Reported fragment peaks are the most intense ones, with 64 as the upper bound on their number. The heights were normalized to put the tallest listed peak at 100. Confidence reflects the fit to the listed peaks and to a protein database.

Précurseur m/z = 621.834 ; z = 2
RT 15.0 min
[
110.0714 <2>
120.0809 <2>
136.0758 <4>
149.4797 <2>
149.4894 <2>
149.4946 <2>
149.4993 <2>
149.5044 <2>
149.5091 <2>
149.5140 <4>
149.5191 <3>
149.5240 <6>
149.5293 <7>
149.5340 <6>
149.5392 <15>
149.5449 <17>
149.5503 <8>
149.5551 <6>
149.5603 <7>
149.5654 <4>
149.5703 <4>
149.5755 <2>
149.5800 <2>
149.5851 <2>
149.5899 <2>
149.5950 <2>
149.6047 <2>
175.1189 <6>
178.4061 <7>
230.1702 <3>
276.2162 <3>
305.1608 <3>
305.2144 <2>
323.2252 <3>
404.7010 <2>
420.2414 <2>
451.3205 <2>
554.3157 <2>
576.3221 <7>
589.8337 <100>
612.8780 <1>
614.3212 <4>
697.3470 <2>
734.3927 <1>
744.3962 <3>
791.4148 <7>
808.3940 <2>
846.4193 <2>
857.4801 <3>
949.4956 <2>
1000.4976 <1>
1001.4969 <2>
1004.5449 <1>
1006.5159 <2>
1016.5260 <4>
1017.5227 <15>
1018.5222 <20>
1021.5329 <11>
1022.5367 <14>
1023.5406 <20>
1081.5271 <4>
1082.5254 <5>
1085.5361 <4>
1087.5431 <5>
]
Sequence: (+304.21)-M(+15.99)GGNQLFR - fairly high
Modified residues: a TMTpro tag on the N-terminus and oxidation on M1
Formula: C47[13C]7H88N14[15N]2O15S
Calculated mass: 1241.6511 Da
Explained intensity: 33%
Organism: Homo sapiens
Measured neutral mass: 1241.653 Da
Residues the ladder does not order: G3-Q5, L6-F7
Explained peaks:
120.08: imm. F
175.12: y1
305.16: y2-NH3
305.21: intact tag
589.83: precursor-CH4SO++
734.39: y6
744.40: b5-CH4SO
791.41: y7
808.39: b5
857.48: b6-CH4SO
1004.54: b7-CH4SO

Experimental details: organism=Homo sapiens. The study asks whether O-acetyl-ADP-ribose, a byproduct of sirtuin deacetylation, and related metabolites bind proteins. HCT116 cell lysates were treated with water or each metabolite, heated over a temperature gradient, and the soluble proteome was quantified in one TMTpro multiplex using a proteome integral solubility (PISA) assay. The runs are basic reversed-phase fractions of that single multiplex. Sample conditions: strain: HCT116; material: cell lysate; extract: soluble fraction after 48-58 °C heat gradient; multiplexed treatments: water control, O-acetyl-ADP-ribose, ADP-ribose, nicotinamide, NAD, AMP (1 mM each). The protease used was trypsin. Fragmentation: HCD; instrument: Orbitrap Fusion Lumos.